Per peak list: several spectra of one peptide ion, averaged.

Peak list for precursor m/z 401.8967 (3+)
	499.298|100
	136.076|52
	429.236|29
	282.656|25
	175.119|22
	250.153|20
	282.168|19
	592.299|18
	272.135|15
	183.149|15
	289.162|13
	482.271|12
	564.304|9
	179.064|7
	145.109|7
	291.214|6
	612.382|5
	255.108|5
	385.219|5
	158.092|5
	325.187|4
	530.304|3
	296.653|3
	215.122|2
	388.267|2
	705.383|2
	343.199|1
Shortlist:
1) [iTRAQ4plex]-HFYLPLNR (99%)
Formula: C55[13C]3H86N15[15N]O12 | Intensity explained: 84% | Bond coverage: 6 of 7 | Order not shown by the fragments: P5-L6
Assignments:
499.298 → y4
136.076 → immonium Y
429.236 → b2
175.119 → y1
250.153 → y4^2
282.168 → b1
592.299 → b3
272.135 → y2-NH3
289.162 → y2
482.271 → y4-NH3
564.304 → a3
145.109 → tag ion
612.382 → y5
385.219 → y3-NH3
158.092 → y1-NH3
325.187 → internal PLN
296.653 → b3^2
215.122 → b2^2
705.383 → b4

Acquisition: Source organism: Plasmodium falciparum. Fragmentation was carried out by HCD.